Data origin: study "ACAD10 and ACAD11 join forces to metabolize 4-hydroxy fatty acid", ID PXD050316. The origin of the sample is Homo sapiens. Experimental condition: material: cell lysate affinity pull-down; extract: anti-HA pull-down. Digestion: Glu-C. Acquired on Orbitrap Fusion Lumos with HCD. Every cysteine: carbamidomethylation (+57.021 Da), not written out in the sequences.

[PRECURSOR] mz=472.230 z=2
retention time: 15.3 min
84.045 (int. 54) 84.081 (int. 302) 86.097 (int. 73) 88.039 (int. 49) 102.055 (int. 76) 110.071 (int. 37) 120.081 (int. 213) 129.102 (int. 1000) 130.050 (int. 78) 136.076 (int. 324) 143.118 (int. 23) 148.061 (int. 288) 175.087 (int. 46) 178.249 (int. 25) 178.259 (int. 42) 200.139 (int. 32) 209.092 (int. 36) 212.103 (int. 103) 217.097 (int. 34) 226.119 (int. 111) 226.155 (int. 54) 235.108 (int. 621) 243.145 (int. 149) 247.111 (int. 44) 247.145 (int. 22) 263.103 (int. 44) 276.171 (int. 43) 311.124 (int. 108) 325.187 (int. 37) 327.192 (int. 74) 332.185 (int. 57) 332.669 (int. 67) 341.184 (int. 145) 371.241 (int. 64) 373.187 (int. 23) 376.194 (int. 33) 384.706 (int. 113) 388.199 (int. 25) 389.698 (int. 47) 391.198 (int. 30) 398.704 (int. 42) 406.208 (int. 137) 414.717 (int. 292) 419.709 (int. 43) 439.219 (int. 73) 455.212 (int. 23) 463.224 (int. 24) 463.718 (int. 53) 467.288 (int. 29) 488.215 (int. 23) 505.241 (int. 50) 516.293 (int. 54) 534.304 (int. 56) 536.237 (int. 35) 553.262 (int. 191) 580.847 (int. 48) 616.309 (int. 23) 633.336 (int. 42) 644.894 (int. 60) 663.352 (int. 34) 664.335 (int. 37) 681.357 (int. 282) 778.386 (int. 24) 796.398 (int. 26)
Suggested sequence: DFKNKYE
Confidence: 99%
Elemental formula: C43H62N10O14; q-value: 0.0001
Peaks accounted for:
m/z 148.06: y1
m/z 311.12: y2
m/z 439.22: y3
m/z 553.26: y4
m/z 681.36: y5
m/z 341.18: y5^2
m/z 414.72: y6^2
m/z 263.10: b2
m/z 391.20: b3
m/z 505.24: b4
m/z 633.34: b5
m/z 796.40: b6
m/z 398.70: b6^2
m/z 130.05: y1-H2O
m/z 536.24: y4-NH3
m/z 663.35: y5-H2O
m/z 664.34: y5-NH3
m/z 332.67: y5-NH3^2
m/z 373.19: b3-H2O
m/z 488.22: b4-NH3
m/z 616.31: b5-NH3
m/z 778.39: b6-H2O
m/z 389.70: b6-H2O^2
m/z 88.04: a1
m/z 235.11: a2
m/z 463.22: precursor-H2O^2
m/z 463.72: precursor-NH3^2
m/z 243.15: internal KN
m/z 276.17: internal FK
m/z 371.24: internal KNK
m/z 406.21: internal NKY
m/z 534.30: internal KNKY
m/z 84.05: Imm-E-H2O
m/z 84.08: Imm-K-NH3
m/z 102.06: Imm-E
m/z 120.08: Imm-F
m/z 136.08: Imm-Y